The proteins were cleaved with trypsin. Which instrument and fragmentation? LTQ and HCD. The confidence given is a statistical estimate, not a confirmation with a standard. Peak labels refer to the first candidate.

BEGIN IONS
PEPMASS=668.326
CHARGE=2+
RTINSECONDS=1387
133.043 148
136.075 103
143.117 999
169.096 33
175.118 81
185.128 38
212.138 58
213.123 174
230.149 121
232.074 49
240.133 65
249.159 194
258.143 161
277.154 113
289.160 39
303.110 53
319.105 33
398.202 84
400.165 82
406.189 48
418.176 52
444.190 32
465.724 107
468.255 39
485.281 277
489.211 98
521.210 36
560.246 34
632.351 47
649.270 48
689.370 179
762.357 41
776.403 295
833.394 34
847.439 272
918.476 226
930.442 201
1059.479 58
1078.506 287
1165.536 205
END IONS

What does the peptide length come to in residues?
Residue count: 11.

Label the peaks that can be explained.
y1 175.12, y4 521.21, y5 649.27, y6 762.36, y7 833.39, y8^2 465.72, y9 1059.48, b2 277.15, b3 406.19, b8 930.44, a2 249.16, Imm-C(cam) 133.04, Imm-Y 136.08

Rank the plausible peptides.
IYEPALQDC[+57.0215]AR
Confidence: 90%
Close rivals: -

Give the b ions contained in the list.
b2, b3 and b8.

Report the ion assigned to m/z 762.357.
The signal at m/z 762.357 corresponds to y6, namely the last 6 residues (LQDCAR), charge 1+.

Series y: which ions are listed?
y1, y4, y5, y6, y7, y8 and y9.